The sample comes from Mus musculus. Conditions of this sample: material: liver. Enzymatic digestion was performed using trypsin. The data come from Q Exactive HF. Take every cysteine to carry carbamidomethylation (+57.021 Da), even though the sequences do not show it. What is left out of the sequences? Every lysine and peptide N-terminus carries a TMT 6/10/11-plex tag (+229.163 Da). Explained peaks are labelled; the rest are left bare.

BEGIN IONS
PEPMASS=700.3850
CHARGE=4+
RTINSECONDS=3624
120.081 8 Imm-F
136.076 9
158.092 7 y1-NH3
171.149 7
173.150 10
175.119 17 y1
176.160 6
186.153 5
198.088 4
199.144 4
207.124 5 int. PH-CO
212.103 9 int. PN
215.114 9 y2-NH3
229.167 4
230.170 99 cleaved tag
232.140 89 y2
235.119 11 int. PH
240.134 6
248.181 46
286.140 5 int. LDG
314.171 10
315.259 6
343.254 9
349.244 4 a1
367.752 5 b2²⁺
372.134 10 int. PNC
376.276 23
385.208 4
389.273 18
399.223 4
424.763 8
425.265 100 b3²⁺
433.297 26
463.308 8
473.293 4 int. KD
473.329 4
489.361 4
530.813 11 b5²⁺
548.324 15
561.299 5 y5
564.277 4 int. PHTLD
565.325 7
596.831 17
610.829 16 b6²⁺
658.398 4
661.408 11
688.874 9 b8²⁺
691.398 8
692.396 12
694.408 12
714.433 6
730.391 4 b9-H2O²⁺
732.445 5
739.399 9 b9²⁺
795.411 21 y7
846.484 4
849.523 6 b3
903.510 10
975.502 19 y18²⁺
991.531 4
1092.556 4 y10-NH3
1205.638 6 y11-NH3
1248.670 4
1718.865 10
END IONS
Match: FKDPNCVGTVLASRPHTLDGR, 99%
Elemental formula: C116[13C]8H202N34[15N]2O35S; Mass error: +1.6 ppm; Source protein: DAZ-associated protein 1 (Dazap1, Q9JII5); Position in protein: 58-78; Protein's organism: Mus musculus; Order taken from the database: F1-K2, P4-N5, V7-G8, V10-R14, P15-H16, T17-D19